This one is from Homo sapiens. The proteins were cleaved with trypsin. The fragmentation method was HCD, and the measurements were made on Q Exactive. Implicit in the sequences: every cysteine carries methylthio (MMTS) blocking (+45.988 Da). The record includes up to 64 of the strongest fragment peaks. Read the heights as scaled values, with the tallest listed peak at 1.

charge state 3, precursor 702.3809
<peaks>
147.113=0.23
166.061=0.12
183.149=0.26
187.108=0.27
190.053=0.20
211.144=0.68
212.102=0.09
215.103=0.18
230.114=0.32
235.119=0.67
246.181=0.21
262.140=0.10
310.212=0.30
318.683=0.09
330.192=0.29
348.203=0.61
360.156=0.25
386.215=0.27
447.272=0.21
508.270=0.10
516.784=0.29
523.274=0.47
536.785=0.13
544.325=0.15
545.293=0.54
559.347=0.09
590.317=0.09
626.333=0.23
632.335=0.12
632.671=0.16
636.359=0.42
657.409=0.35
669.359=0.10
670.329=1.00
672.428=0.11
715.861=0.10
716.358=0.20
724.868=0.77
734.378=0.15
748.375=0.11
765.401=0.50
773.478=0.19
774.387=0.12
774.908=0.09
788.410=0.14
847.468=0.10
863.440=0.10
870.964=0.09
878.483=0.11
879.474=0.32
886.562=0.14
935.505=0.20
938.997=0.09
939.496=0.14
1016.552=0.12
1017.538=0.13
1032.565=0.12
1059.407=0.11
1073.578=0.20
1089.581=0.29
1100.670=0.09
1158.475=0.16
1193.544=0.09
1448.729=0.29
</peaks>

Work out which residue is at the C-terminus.
N (asparagine).

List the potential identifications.
  IPHPLVPFDGPGLELHRPN (prob. 99%)

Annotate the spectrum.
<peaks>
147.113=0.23 [?]
166.061=0.12 [?]
183.149=0.26 [a2]
187.108=0.27 [?]
190.053=0.20 [?]
211.144=0.68 [b2]
212.102=0.09 [y2-H2O]
215.103=0.18 [?]
230.114=0.32 [y2]
235.119=0.67 [PH internal]
246.181=0.21 [?]
262.140=0.10 [y4(2+)]
310.212=0.30 [PLV internal]
318.683=0.09 [y5(2+)]
330.192=0.29 [b3-H2O]
348.203=0.61 [b3]
360.156=0.25 [PFD internal]
386.215=0.27 [y3]
447.272=0.21 [HPLV internal]
508.270=0.10 [y9-NH3(2+)]
516.784=0.29 [y9(2+)]
523.274=0.47 [y4]
536.785=0.13 [y10-NH3(2+)]
544.325=0.15 [PHPLV internal]
545.293=0.54 [y10(2+)]
559.347=0.09 [?]
590.317=0.09 [?]
626.333=0.23 [?]
632.335=0.12 [y17(3+)]
632.671=0.16 [y17(3+)+i]
636.359=0.42 [y5]
657.409=0.35 [b6]
669.359=0.10 [PLVPFD internal]
670.329=1.00 [?]
672.428=0.11 [?]
715.861=0.10 [y13-H2O(2+)]
716.358=0.20 [y13-NH3(2+)]
724.868=0.77 [y13(2+)]
734.378=0.15 [?]
748.375=0.11 [y6-NH3]
765.401=0.50 [y6]
773.478=0.19 [?]
774.387=0.12 [?]
774.908=0.09 [?]
788.410=0.14 [?]
847.468=0.10 [?]
863.440=0.10 [?]
870.964=0.09 [y16-NH3(2+)]
878.483=0.11 [y7]
879.474=0.32 [y16(2+)]
886.562=0.14 [?]
935.505=0.20 [y8]
938.997=0.09 [y17-H2O(2+)]
939.496=0.14 [y17-NH3(2+)]
1016.552=0.12 [b9]
1017.538=0.13 [?]
1032.565=0.12 [y9]
1059.407=0.11 [?]
1073.578=0.20 [b10]
1089.581=0.29 [y10]
1100.670=0.09 [?]
1158.475=0.16 [?]
1193.544=0.09 [?]
1448.729=0.29 [y13]
</peaks>